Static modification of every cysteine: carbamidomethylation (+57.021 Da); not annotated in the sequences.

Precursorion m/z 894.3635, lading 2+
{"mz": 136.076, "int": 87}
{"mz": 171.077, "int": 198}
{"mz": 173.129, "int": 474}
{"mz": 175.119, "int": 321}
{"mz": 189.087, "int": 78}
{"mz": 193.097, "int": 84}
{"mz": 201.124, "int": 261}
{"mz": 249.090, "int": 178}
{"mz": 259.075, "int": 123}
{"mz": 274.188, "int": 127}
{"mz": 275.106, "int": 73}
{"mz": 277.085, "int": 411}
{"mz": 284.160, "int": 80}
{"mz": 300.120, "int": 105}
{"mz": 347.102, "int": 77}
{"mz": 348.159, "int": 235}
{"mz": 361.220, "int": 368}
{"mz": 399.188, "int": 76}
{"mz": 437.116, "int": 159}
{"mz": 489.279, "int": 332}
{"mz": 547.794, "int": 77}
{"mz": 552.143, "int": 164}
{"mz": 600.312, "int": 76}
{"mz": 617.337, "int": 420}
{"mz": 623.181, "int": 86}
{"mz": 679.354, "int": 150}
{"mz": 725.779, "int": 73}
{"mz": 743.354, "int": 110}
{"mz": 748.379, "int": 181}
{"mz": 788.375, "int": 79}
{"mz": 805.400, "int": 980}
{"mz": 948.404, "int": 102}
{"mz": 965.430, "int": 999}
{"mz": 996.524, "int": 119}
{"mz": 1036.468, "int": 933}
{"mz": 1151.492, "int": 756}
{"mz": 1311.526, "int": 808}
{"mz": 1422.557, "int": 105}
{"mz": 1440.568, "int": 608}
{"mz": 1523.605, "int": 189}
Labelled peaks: 175.119 y1 | 274.188 y2 | 361.220 y3 | 489.279 y4 | 617.337 y5 | 748.379 y6 | 805.400 y7 | 965.430 y8 | 1036.468 y9 | 1151.492 y10 | 1311.526 y11 | 1440.568 y12 | 201.124 b2 | 348.159 b3 | 600.312 y5-NH3 | 788.375 y7-NH3 | 948.404 y8-NH3 | 1422.557 y12-H2O | 1523.605 y13-CH4SO | 284.160 b3-CH4SO | 173.129 a2 | 249.090 internal M[+15.9949]E-CO | 259.075 internal M[+15.9949]E-H2O | 277.085 internal M[+15.9949]E | 347.102 internal CDA | 437.116 internal M[+15.9949]EC | 552.143 internal M[+15.9949]ECD
Assignment: TVM[+15.9949]ECDACGMQQSVR
Estimated confidence: 99%
PTMs: oxidation on M3; Calculated monoisotopic mass: 1786.7107 Da; Precursor error: +1.0 ppm; Explained intensity: 88%; Taxon: Homo sapiens

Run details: The sample derives from Homo sapiens. The digest was prepared with trypsin. Acquired on Orbitrap Fusion Lumos with HCD.